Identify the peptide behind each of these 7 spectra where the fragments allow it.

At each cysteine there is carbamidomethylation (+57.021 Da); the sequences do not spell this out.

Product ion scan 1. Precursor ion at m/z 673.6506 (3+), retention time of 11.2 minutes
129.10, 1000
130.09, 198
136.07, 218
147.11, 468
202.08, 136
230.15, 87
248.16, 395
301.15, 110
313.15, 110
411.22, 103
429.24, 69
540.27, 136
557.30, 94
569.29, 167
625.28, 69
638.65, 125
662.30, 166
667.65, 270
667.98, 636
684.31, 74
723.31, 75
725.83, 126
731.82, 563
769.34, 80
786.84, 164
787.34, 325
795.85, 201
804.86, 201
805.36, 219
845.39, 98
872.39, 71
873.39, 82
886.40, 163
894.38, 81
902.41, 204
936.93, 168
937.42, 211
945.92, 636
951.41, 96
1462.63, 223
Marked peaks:
* 129.10 = y1-H2O
* 130.09 = y1-NH3
* 136.07 = Imm-Y
* 147.11 = y1
* 202.08 = int(SN)
* 230.15 = y2-H2O
* 248.16 = y2
* 301.15 = int(SNV)
* 313.15 = b3-NH3
* 411.22 = y3
* 429.24 = b4
* 540.27 = b5-NH3
* 557.30 = b5
* 569.29 = y5
* 667.65 = parent-H2O^3
* 667.98 = parent-NH3^3
* 723.31 = y13-NH3^2
* 725.83 = b13^2
* 731.82 = y13^2
* 769.34 = b14^2
* 786.84 = y14-H2O^2
* 787.34 = y14-NH3^2
* 795.85 = y14^2
* 804.86 = b15^2
* 845.39 = y15^2
* 886.40 = b16^2
* 902.41 = y16^2
* 936.93 = b17^2
* 937.42 = y17-NH3^2
* 945.92 = y17^2
* 1462.63 = y13
Proposed peptide: KSNVQPSTSQQQDSAYTK with a sodium ion in place of a proton (+21.982 Da) (unlocalised)
ID confidence: very likely
Precursor neutral mass: 2017.930 Da

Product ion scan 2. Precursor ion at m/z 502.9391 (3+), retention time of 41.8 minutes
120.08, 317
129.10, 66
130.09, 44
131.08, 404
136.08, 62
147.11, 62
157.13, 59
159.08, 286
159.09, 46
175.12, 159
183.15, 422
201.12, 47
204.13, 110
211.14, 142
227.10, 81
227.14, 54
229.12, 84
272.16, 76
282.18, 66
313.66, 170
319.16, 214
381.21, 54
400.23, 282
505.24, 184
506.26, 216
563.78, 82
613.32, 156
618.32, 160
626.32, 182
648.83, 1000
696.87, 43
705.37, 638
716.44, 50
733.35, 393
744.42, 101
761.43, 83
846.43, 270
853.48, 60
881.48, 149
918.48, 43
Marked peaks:
* 175.12 = y1
* 183.15 = a2
* 211.14 = b2
* 227.10 = int(PE)
* 282.18 = b3
* 313.66 = y5^2
* 400.23 = y3
* 563.78 = y9^2
* 613.32 = y10^2
* 626.32 = y5
* 648.83 = y11^2
* 705.37 = y12^2
* 744.42 = b7
* 881.48 = b8
Proposed peptide: PLAVDLLHPEPQR plus a sodium ion in place of a proton (+21.982 Da), site not determined
ID confidence: very likely
Precursor neutral mass: 1505.795 Da

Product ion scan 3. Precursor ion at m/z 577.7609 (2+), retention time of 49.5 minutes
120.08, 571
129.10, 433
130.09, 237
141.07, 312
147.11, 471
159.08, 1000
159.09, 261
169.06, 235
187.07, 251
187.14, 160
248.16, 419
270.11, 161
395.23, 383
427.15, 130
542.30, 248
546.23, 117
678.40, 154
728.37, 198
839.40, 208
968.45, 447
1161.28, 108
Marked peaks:
* 120.08 = Imm-F
* 129.10 = y1-H2O
* 130.09 = y1-NH3
* 147.11 = y1
* 159.08 = a2
* 159.09 = Imm-W
* 169.06 = b2-H2O
* 187.07 = b2
* 248.16 = y2
* 395.23 = y3
* 542.30 = y4
* 728.37 = y5
* 839.40 = y6
* 968.45 = y7
Proposed peptide: DAEE(-18.01)WFFTK
ID confidence: likely
Close rivals: DAE(-18.01)EWFFTK (long shot)
Positional isomers that this scan does not fully resolve.
Precursor neutral mass: 1153.507 Da

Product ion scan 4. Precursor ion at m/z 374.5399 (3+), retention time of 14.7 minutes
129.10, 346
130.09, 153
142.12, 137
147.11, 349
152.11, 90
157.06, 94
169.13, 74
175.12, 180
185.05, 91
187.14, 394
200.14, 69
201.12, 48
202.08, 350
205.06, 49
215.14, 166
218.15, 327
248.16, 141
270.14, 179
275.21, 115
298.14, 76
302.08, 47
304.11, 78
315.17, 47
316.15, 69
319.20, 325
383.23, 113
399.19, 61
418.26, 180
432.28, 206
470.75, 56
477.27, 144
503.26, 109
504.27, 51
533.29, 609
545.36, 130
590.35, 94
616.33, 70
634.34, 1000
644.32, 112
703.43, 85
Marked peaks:
* 129.10 = y1-H2O
* 130.09 = y1-NH3
* 147.11 = y1
* 275.21 = y2
* 477.27 = y4
* 590.35 = y5
* 703.43 = y6
Proposed peptide: VNGM(+15.99)LLSDKK picked at isotope +1
ID confidence: very likely
Mods: oxidation on M4 | Intensity explained: 18% | Precursor neutral mass: 1120.598 Da (M+1 peak)

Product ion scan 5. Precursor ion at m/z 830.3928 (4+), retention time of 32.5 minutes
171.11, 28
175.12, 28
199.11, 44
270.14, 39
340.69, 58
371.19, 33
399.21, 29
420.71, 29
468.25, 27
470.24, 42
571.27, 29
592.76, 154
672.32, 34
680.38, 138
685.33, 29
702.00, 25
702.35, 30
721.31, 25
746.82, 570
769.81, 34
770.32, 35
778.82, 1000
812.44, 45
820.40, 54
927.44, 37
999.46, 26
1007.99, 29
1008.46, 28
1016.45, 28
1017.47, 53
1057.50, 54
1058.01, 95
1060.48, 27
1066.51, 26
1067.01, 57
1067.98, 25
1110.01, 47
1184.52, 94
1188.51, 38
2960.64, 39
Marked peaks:
* 171.11 = a2
* 175.12 = y1
* 199.11 = b2
* 270.14 = b3
* 340.69 = y6^2
* 371.19 = b4
* 399.21 = y3
* 420.71 = y7^2
* 470.24 = y4
* 592.76 = y10^2
* 680.38 = y6
* 685.33 = b7
* 927.44 = y8
* 1008.46 = b20-NH3^2
* 1057.50 = b21-H2O^2
* 1058.01 = b21-H2O^2 M+1
* 1066.51 = b21^2
* 1067.01 = b21^2 M+1
* 1184.52 = y10
Proposed peptide: TPATGWAGQQVTSGSHHLESVPCSCPIAHSR picked at isotope +3
ID confidence: very likely
Mods: only the fixed ones | Intensity explained: 32% | Precursor neutral mass: 3317.542 Da (M+3 peak)

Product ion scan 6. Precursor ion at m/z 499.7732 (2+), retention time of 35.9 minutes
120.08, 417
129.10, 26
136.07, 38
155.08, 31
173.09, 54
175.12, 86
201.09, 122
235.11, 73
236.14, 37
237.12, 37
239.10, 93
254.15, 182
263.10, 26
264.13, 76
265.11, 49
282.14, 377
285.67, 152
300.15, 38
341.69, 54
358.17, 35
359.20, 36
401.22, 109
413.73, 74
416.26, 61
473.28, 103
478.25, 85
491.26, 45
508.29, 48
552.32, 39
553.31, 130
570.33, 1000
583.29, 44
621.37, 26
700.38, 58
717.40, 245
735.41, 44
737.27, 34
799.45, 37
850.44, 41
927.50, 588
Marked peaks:
* 120.08 = Imm-F
* 155.08 = a2
* 175.12 = y1
* 254.15 = a3
* 264.13 = b3-H2O
* 282.14 = b3
* 285.67 = y5^2
* 358.17 = int(E(-18.01)VF)
* 359.20 = y6^2
* 401.22 = int(VFPG)
* 416.26 = y3
* 473.28 = y4
* 491.26 = parent-NH3^2
* 553.31 = y5-NH3
* 570.33 = y5
* 583.29 = b6
* 700.38 = y6-NH3
* 717.40 = y6
* 799.45 = y7-NH3
* 927.50 = y8
Proposed peptide: AE(-18.01)VFPGLQR
ID confidence: toss-up
Precursor neutral mass: 997.532 Da

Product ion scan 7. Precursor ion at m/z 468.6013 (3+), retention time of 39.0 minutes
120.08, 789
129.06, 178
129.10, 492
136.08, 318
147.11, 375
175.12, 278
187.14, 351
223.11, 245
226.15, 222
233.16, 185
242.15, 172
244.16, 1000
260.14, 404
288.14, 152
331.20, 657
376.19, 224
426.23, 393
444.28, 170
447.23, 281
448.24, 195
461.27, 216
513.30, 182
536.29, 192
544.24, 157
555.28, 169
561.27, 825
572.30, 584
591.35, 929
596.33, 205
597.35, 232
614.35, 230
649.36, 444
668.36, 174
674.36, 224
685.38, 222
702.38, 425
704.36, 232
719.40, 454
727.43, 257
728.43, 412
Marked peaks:
* 120.08 = Imm-F
* 129.10 = y1-H2O
* 147.11 = y1
* 226.15 = y2-H2O
* 242.15 = int(QL)
* 244.16 = y2
* 331.20 = y3
* 426.23 = b4-H2O
* 444.28 = y4
* 555.28 = b5-NH3
* 572.30 = b5
* 591.35 = y5
* 668.36 = b6-NH3
* 685.38 = b6
* 702.38 = y6-NH3
* 719.40 = y6
Proposed peptide: KSLN(+0.98)QLQFLSPK
ID confidence: toss-up
Close rivals: KSLNQ(+0.98)LQFLSPK (long shot)
Positional isomers that this scan does not fully resolve.
Precursor neutral mass: 1402.782 Da

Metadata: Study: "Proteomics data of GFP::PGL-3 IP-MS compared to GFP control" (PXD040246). Sample species: Caenorhabditis elegans. Embryo extracts incubated with GFP-Trap beads, washed, boiled in SDS buffer, SDS-PAGE and in-gel digestion; nanoLC (C18, 73-min gradient) on Orbitrap Exploris 480 with FAIMS Pro (CV -45/-65), DDA, label-free quantification. Conditions of this sample: material: embryos; treatment: heat stress (26 °C); extract: GFP-Trap immunoprecipitation. Digested with trypsin. Measured on Orbitrap Exploris 480 (HCD).